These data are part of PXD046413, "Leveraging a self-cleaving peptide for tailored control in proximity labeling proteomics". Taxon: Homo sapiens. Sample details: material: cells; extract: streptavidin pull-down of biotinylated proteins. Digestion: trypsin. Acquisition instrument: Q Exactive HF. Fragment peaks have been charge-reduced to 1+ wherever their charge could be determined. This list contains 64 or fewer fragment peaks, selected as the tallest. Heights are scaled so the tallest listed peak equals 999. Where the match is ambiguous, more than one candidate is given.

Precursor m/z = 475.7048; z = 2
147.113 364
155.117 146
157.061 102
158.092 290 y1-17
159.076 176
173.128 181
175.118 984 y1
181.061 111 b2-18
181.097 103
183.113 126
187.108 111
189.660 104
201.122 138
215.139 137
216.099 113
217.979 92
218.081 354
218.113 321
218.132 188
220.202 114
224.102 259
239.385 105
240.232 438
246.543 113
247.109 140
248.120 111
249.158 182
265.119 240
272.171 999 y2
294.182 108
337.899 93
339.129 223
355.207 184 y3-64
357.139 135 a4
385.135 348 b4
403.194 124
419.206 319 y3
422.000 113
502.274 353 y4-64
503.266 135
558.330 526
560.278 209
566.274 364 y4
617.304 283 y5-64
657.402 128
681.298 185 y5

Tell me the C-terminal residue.
Arginine (R)

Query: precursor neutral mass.
(m/z − 1.00728) × 2 = 949.395 Da.

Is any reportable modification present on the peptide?
Yes (cyclisation to pyroglutamate on the N-terminus and oxidation on M6).

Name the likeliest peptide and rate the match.
1. [Gln->pyro-Glu]-QSADFM[Oxidation]PR (confidence 99%)

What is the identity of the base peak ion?
m/z 272.171, ion y2, the last 2 residues (PR), charge 1+.

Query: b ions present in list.
b4.

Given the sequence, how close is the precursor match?
The error is -1.4 ppm relative to the theoretical m/z of 475.7055.